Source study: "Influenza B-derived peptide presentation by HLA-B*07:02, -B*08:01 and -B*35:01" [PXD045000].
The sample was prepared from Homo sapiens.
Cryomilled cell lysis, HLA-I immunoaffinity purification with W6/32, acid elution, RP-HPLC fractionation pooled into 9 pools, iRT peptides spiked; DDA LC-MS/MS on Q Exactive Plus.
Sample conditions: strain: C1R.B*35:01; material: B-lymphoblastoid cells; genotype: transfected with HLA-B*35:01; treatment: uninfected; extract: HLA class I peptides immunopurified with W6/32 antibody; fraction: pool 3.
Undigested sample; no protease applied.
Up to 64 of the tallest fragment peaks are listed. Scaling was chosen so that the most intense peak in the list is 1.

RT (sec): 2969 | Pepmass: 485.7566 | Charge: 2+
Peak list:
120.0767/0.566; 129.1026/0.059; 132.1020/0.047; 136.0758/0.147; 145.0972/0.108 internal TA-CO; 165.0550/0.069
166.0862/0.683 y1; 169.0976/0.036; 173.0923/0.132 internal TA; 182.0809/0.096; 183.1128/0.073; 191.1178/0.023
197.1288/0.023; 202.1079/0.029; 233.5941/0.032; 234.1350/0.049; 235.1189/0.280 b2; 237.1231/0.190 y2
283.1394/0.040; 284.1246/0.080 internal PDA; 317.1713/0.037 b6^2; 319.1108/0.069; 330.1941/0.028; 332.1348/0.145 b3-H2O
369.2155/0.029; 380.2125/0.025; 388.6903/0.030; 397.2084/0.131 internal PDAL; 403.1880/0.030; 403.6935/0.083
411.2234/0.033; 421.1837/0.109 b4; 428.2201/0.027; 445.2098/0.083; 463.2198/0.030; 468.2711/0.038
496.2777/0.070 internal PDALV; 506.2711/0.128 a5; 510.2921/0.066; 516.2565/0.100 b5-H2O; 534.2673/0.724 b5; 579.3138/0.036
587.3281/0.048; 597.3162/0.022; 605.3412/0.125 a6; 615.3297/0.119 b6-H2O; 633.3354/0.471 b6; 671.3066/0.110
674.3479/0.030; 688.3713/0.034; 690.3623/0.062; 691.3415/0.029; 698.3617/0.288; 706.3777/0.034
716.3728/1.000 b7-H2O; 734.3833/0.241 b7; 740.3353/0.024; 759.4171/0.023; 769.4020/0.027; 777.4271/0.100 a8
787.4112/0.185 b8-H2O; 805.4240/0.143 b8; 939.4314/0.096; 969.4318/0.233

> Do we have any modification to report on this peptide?
No, there is none to report.

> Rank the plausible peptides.
HPDALVTAF (confident)

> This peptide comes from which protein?
TBC1 domain family member 8 (TBC1D8, O95759), residues 449 to 457.

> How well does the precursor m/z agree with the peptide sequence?
The m/z should be 485.7533 in theory, so the error is +6.9 ppm.